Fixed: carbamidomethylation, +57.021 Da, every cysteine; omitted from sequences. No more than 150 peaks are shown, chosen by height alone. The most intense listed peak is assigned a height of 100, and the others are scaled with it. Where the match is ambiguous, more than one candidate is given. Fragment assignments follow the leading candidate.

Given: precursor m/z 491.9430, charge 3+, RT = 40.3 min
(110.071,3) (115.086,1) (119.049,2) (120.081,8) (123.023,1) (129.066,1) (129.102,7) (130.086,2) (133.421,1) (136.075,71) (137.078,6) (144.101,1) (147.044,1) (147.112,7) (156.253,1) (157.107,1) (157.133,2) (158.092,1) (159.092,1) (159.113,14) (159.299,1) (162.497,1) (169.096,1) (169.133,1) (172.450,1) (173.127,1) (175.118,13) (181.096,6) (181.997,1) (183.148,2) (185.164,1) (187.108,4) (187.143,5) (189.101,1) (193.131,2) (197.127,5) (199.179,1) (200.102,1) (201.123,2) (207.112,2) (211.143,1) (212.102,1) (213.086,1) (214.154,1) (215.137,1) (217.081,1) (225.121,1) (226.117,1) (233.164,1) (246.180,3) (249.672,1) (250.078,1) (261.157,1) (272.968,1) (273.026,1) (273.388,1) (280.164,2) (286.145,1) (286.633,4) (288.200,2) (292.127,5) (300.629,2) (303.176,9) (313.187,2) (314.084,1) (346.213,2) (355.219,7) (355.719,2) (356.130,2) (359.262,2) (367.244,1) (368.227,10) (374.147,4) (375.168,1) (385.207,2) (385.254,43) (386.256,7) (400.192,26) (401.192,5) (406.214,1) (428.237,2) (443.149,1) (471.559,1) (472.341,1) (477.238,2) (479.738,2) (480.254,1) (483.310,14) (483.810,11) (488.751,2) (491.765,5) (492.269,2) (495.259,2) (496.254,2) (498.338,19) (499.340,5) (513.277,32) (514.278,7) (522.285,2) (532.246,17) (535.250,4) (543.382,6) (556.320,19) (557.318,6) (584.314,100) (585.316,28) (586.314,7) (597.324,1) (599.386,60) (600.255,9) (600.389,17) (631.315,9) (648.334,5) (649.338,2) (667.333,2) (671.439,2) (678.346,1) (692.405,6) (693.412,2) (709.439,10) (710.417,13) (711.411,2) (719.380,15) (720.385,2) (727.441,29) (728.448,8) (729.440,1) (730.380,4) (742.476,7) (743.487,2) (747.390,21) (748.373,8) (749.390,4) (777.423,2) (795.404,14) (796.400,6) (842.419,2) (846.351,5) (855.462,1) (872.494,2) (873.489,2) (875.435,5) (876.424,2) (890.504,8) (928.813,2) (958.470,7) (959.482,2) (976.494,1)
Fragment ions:
175.118,y1+
288.200,y2+
385.254,y3+
193.131,y3++
498.338,y4+
249.672,y4++
599.386,y5+
727.441,y6+
890.504,y7+
875.435,b8+
157.107,y1-H2O+
158.092,y1-NH3+
367.244,y3-H2O+
368.227,y3-NH3+
709.439,y6-H2O+
710.417,y6-NH3+
355.219,y6-H2O++
872.494,y7-H2O+
495.259,b5-H2O+
958.470,b9-H2O+
129.102,a1+
129.066,internal-AG
183.148,internal-LP-CO
187.143,internal-TL-CO
197.127,internal-TL-H2O
211.143,internal-LP
215.137,internal-TL
292.127,internal-YQ
136.075,imm. Y
137.078,imm. Y isotope
355.719,y6-H2O++ isotope
386.256,y3+ isotope
499.340,y4+ isotope
600.389,y5+ isotope
728.448,y6+ isotope
Ranking:
#1 (carb)-LAGDLAYQTLPLR: 0.90
PTMs: carbamylation on the N-terminus
Elemental formula: C66H108N18O20
Calculated mass: 1472.7987 Da
Precursor mass error: +5.7 ppm
Cleavages seen: 7 of 12
Protein: Lck-interacting transmembrane adapter 1 (LIME1, Q9H400)
Location: 229-241
Precursor neutral mass: 1472.807 Da
Stretches of unproven order: L1-A6

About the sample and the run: The sample material stems from Homo sapiens. The data were collected using HCD fragmentation.